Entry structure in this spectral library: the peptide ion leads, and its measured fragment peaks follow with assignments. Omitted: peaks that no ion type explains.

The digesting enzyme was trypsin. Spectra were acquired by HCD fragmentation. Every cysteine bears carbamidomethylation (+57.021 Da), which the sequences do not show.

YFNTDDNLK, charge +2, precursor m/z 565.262
120.08 31 Imm-F
129.10 21 y1-H2O
130.09 6 y1-NH3
136.08 100 Imm-Y
147.11 13 y1
230.08 3 internal-DN
260.20 5 y2
283.14 32 a2
489.27 6 y4
604.30 5 y5
705.34 8 y6
802.36 7 y7-NH3
819.39 22 y7
966.45 7 y8
Confidence: very high

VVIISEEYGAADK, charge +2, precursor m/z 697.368
147.11 14 y1
171.15 88 a2
199.14 100 b2
262.14 7 y2
312.23 41 b3
333.18 10 y3
404.22 9 y4
461.23 19 y5
624.30 19 y6
753.34 14 y7
882.39 13 y8
969.42 82 y9
1082.51 47 y10
1195.58 35 y11
Confidence: very high